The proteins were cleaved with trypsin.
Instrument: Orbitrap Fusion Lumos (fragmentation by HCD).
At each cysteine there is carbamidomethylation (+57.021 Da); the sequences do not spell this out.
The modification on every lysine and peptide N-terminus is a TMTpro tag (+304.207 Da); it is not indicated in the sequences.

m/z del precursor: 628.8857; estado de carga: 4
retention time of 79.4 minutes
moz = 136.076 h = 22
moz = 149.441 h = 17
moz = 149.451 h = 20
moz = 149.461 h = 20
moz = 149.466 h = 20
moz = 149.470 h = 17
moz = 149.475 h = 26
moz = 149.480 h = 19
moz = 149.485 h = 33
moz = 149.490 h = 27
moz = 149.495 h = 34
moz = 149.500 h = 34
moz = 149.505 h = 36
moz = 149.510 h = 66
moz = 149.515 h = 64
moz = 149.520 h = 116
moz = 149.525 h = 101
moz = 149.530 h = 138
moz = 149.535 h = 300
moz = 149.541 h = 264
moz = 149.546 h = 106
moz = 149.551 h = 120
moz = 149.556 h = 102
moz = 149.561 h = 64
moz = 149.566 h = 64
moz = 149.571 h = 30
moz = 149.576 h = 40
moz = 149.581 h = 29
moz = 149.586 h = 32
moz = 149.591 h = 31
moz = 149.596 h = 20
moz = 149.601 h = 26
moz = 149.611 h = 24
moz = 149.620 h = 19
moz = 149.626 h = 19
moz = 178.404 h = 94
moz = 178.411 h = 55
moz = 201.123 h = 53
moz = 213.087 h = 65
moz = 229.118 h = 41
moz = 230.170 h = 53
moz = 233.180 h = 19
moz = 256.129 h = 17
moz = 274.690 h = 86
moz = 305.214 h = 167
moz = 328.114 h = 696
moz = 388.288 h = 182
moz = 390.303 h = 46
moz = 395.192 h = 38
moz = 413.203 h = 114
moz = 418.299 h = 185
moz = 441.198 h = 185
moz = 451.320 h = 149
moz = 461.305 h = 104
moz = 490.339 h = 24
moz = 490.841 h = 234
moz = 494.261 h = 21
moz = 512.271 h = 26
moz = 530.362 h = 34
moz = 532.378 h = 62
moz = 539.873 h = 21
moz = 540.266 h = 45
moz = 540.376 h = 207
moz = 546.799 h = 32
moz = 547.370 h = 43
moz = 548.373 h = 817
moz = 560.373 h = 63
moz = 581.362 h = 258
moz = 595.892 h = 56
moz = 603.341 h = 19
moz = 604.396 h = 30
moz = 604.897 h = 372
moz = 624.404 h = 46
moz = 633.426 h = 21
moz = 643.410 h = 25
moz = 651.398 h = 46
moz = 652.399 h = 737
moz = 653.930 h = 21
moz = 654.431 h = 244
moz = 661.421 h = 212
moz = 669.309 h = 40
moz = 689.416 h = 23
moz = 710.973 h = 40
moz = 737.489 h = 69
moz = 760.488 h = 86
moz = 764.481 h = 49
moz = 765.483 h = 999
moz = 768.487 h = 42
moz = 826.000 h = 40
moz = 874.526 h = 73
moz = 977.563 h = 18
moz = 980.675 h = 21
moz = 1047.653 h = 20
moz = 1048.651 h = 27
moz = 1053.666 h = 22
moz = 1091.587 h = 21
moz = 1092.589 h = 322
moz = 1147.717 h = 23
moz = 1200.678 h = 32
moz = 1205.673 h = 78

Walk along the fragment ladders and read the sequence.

For the precursor at m/z 628.8857 in charge state 4+, the neutral mass is 2511.514 Da.

The y ions, taken from the C-terminus, build up from water plus a proton (19.018):
y1 451.320: +432.302 = K(+304.21)
y2 548.373: +97.053 = P
y3 980.675: +432.302 = K(+304.21)
What remains between the final y ion and the whole peptide (MH+)? 1531.85 = a gap of unknown composition

We read the b series from the N-terminus, starting from a proton (1.007):
b1 418.299: +417.292 = L/I with the terminal +304.21
b2 581.362: +163.063 = Y
b3 652.399: +71.037 = A
b4 765.483: +113.084 = L/I
b6 977.563: +212.080 = a gap (could be D + P, in either order)
b7 1092.589: +115.026 = D
b8 1205.673: +113.084 = L/I

Across the two ladders, b 1205.673 to the complement of y 980.675: 327.18 = a gap of unknown composition

Result: LYAL[212.080]DL[327.18]KPK, incomplete where a mass is shown. Mass does not tell L from I, so L stands for either.

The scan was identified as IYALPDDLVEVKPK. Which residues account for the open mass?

- PD: calculated 212.080, observed 212.080
- VEV: calculated 327.179, observed 327.18
Peptide mass: 2511.513 Da (calculated).

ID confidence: 99%
Peak assignments:
- b4, 765.483
- y2, 548.373
- b3, 652.399
- internal-PDD, 328.114
- y5²⁺, 604.897
- b7, 1092.589
- b2, 581.362
- y6²⁺, 654.431
- y3²⁺, 490.841
- internal-EVK, 661.421
- y4²⁺, 540.376
- b1, 418.299
- internal-LPDD, 441.198
- cleaved tag, 305.214
- y1, 451.320
- y2²⁺, 274.690
- internal-VEVK, 760.488
- b8, 1205.673
- y10²⁺, 874.526
- a4, 737.489
- internal-PD, 213.087
- internal-VK, 532.378
- y5-H2O²⁺, 595.892
- internal-DL-CO, 201.123
- a1, 390.303
- a3, 624.404
- internal-PDDLV, 540.266
- y8²⁺, 768.487
- internal-DL, 229.118
- internal-PDDLVE, 669.309
- y9²⁺, 826.000
- y7²⁺, 710.973
- y2-H2O, 530.362
- internal-EVK-H2O, 643.410
- Y immonium, 136.076
- y3, 980.675
- b6, 977.563